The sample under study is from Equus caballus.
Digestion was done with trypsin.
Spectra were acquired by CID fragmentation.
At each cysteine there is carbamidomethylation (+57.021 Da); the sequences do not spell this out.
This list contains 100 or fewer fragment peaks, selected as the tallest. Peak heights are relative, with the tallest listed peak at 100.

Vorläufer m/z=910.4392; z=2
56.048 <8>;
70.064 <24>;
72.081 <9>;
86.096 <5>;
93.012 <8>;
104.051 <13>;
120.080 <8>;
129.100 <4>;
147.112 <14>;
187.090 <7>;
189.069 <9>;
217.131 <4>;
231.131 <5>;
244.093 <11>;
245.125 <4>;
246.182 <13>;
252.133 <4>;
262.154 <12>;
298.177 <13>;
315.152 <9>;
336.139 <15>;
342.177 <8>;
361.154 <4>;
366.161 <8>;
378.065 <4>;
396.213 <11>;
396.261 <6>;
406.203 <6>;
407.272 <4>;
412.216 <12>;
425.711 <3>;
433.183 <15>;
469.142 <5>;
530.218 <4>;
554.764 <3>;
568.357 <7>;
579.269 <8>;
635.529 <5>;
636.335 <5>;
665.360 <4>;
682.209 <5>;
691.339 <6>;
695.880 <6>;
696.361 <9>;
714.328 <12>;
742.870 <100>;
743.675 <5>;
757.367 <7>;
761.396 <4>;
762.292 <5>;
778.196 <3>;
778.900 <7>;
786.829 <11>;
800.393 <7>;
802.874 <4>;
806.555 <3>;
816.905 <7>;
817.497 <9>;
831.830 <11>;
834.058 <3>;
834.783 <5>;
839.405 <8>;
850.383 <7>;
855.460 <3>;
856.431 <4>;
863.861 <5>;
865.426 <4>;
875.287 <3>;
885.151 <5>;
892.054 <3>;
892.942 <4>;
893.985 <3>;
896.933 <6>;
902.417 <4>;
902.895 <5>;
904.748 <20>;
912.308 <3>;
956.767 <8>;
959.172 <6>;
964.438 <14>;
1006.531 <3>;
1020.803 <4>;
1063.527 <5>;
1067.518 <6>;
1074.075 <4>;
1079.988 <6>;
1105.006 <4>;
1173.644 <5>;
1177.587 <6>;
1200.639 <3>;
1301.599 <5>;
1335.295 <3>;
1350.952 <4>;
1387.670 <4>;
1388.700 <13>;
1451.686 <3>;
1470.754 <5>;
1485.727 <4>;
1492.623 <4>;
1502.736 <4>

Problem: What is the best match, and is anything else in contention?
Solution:
1) MGFPPNIVDSAAENMVK: confident, 99%

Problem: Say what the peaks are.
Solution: y1 (147.112), y2 (246.182), y6 (691.339), y9 (964.438), y10 (1063.527), y13 (1387.670), y14++ (742.870), b2 (189.069), b3 (336.139), b4 (433.183), b7 (757.367), b8 (856.431), b8-NH3 (839.405), int FPP (342.177), int PPNIVD (636.335), imm P (70.064), imm V (72.081), imm L/I (86.096), imm M (104.051), imm F (120.080)

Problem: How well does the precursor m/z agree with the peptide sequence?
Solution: Calculation gives m/z 910.4395, hence an error of -0.3 ppm.

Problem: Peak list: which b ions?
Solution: b2, b3, b4, b7 and b8.

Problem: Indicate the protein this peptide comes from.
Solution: Succinate--CoA ligase [ADP-forming] subunit beta, mitochondrial (SUCLA2, A0A9L0S3T8), residues 226 to 242 (not unique: other genes encoding it, 1).

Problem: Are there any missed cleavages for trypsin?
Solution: None were missed.